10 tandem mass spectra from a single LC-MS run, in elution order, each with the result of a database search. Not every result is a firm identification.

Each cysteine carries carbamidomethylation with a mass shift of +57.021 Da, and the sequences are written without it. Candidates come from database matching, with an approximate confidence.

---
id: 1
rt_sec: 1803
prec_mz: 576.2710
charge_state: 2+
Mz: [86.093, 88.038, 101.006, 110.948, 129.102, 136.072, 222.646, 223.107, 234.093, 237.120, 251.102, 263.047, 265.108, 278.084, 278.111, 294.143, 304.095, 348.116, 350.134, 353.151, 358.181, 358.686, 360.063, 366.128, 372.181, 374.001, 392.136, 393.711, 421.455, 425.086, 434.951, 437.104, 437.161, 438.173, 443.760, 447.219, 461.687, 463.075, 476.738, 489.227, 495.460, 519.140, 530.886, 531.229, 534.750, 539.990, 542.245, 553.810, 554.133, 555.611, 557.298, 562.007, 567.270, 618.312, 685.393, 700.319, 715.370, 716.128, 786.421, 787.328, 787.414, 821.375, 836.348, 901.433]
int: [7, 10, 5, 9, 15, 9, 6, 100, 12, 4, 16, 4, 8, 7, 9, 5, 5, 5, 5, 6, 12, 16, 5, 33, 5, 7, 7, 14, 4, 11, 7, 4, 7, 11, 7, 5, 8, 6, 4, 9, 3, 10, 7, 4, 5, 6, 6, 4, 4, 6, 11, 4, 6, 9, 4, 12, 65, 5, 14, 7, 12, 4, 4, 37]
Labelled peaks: Imm-D 88.038; a_2 223.107; b_2 251.102; b_3-H2O 348.116; internal YDA 350.134; b_3 366.128; y_7^2 393.711; b_4 437.161; parent-H2O^2 567.270; y_5 618.312; y_6 715.370; y_7 786.421; y_8 901.433
Putative IDs:
1) SYDAPSINER (weak, 60%)

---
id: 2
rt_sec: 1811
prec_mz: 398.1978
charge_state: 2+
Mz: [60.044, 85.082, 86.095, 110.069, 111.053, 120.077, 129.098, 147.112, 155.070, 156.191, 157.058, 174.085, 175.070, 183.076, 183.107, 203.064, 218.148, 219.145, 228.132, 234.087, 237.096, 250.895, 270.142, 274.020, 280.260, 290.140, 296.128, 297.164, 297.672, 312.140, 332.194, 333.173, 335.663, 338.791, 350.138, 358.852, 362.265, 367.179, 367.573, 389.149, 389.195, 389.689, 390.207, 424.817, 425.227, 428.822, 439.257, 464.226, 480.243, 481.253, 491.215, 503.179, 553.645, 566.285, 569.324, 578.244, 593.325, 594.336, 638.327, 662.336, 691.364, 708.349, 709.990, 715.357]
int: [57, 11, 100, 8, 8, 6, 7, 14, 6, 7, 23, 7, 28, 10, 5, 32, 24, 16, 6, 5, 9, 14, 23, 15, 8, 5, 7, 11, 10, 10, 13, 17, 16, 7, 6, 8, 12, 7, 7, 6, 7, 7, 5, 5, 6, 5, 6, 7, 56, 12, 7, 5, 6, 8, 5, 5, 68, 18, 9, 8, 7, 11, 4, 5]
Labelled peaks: a_1 60.044; Imm-L/I 86.095; Imm-F 120.077; y_1 147.112; a_2 175.070; b_2 203.064; y_2 218.148; y_5^2 297.164; y_3 333.173; parent-H2O^2 389.195; y_4 480.243; b_5 578.244; y_5 593.325; y_6 708.349
Putative IDs:
1) SS(+27.99)IFDAK (moderate, 65%)
2) (+27.99)-SSIFDAK (very weak, 15%)
3) S(+27.99)SIFDAK (very weak, 10%)
The fragments leave the site open.

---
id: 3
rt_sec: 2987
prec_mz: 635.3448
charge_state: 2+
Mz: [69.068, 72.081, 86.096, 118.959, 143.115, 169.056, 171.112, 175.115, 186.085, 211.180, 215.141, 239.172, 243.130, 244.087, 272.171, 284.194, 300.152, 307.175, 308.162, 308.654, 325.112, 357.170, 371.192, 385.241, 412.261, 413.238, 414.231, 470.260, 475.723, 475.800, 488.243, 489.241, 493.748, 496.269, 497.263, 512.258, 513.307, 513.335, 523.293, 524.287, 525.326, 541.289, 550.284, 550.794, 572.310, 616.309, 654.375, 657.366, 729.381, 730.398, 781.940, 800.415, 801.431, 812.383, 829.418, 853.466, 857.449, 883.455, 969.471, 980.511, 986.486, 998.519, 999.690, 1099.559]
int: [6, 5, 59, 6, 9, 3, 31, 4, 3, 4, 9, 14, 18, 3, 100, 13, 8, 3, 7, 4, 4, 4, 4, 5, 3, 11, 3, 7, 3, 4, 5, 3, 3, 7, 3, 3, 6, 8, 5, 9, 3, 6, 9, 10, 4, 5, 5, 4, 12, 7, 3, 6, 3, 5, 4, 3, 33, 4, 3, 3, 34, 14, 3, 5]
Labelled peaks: -
Putative IDs: unassigned

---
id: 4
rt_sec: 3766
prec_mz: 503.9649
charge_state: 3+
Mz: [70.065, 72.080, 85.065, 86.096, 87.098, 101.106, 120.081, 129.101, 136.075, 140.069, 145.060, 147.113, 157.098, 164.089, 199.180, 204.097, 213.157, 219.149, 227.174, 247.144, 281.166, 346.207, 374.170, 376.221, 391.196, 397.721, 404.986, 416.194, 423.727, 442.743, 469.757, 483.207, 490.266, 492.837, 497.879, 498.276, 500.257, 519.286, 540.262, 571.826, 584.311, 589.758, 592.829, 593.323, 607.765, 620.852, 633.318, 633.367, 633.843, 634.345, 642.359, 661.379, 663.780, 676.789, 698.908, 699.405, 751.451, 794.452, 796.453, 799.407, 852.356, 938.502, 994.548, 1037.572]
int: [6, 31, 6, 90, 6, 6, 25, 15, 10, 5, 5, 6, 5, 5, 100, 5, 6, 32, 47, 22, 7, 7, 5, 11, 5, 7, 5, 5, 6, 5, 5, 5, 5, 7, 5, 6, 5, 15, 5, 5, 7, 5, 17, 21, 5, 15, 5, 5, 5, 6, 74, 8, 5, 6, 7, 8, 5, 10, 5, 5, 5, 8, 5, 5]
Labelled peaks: Imm-P 70.065; Imm-V 72.080; Imm-L/I 86.096; Imm-K 101.106; Imm-F 120.081; y_1-H2O 129.101; internal GS 145.060; y_1 147.113; internal VG 157.098; a_2 199.180; internal VF-CO 219.149; b_2 227.174; internal VF 247.144; internal FVGS 391.196; y_8^2 469.757; y_9^2 519.286; y_4 584.311; y_10^2 592.829; y_11-NH3^2 633.843; y_11-NH3^2 13C 634.345; y_11^2 642.359; y_12^2 698.908; y_12^2 13C 699.405; y_6 794.452; y_8 938.502; y_9 1037.572
Putative IDs:
1) IIVFVGSPIK(+43.01)HEK (moderate, 80%)

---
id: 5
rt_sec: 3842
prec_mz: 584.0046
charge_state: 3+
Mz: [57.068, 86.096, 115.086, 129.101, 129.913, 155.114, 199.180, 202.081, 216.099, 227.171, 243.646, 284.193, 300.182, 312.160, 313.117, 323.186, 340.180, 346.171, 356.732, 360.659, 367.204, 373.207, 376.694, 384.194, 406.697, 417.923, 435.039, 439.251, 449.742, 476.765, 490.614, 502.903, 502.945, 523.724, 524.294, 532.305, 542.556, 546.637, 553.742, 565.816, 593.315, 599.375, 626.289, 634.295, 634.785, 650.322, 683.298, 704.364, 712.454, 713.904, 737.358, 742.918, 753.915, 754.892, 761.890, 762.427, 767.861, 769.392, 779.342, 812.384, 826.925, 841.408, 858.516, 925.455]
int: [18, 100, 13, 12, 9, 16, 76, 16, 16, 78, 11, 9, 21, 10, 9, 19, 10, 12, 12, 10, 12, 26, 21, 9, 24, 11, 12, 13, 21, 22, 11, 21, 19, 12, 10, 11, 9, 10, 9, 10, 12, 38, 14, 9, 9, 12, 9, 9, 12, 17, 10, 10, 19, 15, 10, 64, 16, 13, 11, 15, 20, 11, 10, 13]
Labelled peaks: Imm-L/I 86.096; y_1-H2O 129.101; a_2 199.180; internal NS 202.081; internal TN 216.099; b_2 227.171; y_4^2 243.646; y_6^2 356.732; y_3 373.207; b_8-NH3^2 439.251; y_5 599.375; y_6 712.454; y_13^2 713.904; y_14-NH3^2 753.915; y_14^2 762.427
Putative IDs:
1) ILPPSK(+43.01)TNSGIILPEK (very weak, 30%)

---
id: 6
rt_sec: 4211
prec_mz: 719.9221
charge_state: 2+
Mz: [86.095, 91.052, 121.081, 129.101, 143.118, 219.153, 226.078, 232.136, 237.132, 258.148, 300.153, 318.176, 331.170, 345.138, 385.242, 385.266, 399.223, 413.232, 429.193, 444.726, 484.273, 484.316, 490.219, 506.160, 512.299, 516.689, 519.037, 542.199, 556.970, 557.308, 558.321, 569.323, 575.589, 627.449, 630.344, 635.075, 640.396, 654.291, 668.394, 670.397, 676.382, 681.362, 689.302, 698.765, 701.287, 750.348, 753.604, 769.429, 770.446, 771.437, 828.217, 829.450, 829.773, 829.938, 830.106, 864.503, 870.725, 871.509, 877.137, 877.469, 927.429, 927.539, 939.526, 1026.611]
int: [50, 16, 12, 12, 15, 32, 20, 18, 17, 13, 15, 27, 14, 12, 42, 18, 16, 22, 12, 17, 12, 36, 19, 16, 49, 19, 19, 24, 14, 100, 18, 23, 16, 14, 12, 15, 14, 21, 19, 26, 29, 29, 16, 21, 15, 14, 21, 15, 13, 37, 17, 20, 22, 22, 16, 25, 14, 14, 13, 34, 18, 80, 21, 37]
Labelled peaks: Imm-L/I 86.095; y_2 232.136; b_3 300.153; a_4 385.242; b_4 413.232; b_5 512.299; y_5 557.308; b_6 569.323; a_7 640.396; b_7 668.394; y_6 670.397; b_8 769.429; y_7 771.437; b_9-H2O 864.503; y_9 927.539; b_10 939.526; y_10 1026.611
Putative IDs:
1) LADLVGVTLGPK(+43.01)GR (strong, 90%)
Mods: carbamylation on K12
Mass error: -0.5 ppm
Order not fixed by the main ion series: L1-D3, P11-K12, G13-R14

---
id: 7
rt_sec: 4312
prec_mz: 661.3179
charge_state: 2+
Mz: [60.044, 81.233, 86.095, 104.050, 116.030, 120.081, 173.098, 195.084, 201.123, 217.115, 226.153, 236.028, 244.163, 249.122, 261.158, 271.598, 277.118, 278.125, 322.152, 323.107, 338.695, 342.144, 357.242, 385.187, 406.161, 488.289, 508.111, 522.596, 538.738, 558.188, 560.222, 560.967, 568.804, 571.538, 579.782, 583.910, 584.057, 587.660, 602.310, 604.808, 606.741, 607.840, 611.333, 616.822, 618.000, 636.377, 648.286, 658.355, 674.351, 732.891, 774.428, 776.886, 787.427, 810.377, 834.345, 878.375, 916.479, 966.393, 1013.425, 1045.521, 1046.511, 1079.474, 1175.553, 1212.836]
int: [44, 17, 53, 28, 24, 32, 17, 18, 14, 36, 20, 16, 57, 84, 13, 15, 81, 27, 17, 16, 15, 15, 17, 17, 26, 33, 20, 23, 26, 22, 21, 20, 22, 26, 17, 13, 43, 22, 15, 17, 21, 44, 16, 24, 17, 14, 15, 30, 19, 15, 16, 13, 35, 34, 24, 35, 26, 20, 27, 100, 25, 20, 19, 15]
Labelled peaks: -
Putative IDs: unassigned

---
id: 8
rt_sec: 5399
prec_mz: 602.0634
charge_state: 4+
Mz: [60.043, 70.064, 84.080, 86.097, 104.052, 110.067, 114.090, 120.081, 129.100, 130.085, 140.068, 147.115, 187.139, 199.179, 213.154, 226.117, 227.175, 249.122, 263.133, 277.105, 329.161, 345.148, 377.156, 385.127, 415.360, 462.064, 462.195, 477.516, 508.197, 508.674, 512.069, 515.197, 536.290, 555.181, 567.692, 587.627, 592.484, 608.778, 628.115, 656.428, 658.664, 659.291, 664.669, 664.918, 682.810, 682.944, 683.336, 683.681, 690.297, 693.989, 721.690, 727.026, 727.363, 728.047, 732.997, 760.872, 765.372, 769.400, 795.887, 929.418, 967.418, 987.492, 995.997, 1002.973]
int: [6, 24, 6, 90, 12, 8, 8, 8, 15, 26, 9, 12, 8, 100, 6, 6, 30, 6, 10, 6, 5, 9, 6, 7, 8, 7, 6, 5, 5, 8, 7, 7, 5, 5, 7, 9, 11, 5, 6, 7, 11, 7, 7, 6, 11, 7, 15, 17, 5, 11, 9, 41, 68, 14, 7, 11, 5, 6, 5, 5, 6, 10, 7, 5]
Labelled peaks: Imm-S 60.043; Imm-P 70.064; Imm-K-NH3 84.080; Imm-L/I 86.097; Imm-M 104.052; y_1-H2O 129.100; y_1-NH3 130.085; y_1 147.115; a_2 199.179; b_2 227.175; y_6 656.428; y_19^3 683.336; y_20^3 727.026; y_20^3 13C 727.363; y_18-NH3^2 987.492; y_18^2 995.997
Putative IDs:
1) LIMGSVSNHVISLAECPVTIVK plus a potassium ion in place of a proton (+37.956 Da), site not determined (weak, 40%)

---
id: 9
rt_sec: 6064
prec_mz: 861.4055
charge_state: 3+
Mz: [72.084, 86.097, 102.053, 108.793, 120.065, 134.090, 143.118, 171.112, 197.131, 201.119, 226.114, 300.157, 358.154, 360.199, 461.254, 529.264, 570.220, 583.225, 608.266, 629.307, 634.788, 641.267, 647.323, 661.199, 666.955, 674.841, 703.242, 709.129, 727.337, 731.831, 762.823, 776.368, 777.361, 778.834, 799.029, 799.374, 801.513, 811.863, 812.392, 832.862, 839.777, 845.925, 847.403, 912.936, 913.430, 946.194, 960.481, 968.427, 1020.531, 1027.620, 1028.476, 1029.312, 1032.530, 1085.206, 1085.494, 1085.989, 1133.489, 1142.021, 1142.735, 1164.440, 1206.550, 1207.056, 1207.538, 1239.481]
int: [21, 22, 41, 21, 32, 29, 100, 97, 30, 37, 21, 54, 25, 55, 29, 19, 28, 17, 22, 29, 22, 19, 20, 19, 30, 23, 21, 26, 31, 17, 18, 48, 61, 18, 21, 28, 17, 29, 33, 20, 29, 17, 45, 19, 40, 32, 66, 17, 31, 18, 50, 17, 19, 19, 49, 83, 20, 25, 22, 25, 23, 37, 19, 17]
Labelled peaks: Imm-V 72.084; Imm-L/I 86.097; a_2 143.118; b_2 171.112; b_3 300.157; y_3 360.199; y_4 461.254; b_6 629.307; y_5 647.323; y_6 776.368; y_7 847.403; y_17^2 912.936; y_8 960.481; y_18-H2O^2 968.427; y_20^2 1085.494; y_20^2 13C 1085.989; y_21^2 1142.021; y_22^2 1206.550; y_22^2 13C 1207.056; b_12 1239.481
Putative IDs:
1) AVELDTESDGAEIQAALAEWTGQR and a sodium ion in place of a proton (+21.982 Da), position not fixed by the fragments (strong, 90%)

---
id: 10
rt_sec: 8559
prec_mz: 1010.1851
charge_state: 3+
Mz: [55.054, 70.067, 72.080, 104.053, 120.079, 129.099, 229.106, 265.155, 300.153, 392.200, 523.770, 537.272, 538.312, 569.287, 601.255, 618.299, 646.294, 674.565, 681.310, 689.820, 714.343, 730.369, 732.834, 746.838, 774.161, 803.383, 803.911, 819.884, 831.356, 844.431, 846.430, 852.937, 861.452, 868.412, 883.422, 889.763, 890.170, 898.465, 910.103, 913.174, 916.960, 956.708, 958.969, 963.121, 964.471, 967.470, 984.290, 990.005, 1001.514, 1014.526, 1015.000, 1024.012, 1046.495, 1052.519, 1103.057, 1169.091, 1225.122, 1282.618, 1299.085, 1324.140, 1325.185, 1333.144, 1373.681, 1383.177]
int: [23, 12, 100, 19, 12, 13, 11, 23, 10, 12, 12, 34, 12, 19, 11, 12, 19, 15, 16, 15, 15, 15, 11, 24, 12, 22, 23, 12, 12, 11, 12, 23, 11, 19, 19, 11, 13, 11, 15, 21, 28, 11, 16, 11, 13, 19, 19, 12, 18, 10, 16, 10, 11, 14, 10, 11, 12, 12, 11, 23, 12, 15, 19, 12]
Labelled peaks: Imm-V 72.080; Imm-M 104.053; Imm-F 120.079; y_2 265.155; b_9^2 537.272; b_12-NH3^2 681.310; b_12^2 689.820; b_13^2 746.838; b_14^2 803.383; b_15^2 852.937; b_16^2 916.960; b_17-NH3^2 958.969; y_9-H2O 964.471; b_17^2 967.470; b_18-H2O^2 1015.000; b_18^2 1024.012; b_19^2 1052.519; b_20^2 1103.057; b_22^2 1225.122; b_23^2 1282.618; b_24-H2O^2 1324.140; y_24^2 1325.185; b_24^2 1333.144; b_25-H2O^2 1373.681
Putative IDs:
1) HLEE(+14.02)HVSNLMSSNIVQTLGTMLDTVVF (very weak, 35%)
2) HLE(+14.02)EHVSNLMSSNIVQTLGTMLDTVVF (very weak, 35%)
The fragments leave the site open.

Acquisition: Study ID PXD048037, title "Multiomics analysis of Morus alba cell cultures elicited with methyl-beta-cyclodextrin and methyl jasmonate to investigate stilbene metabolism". The sample derives from Morus alba. Morus alba cell suspension cultures were elicited with methyl-beta-cyclodextrin plus methyl jasmonate to study stilbene biosynthesis. Elicited and control cultures were sampled over a time course, and label-free proteomics was run at 24, 48 and 72 hours alongside RNA-seq used to reannotate the genome. Sample conditions: material: suspension culture cells; extract: total protein, phenol extraction, tryptic digest. Peptides were produced with trypsin as the protease. Instrument: 6550 iFunnel Q-TOF LC/MS (fragmentation by CID).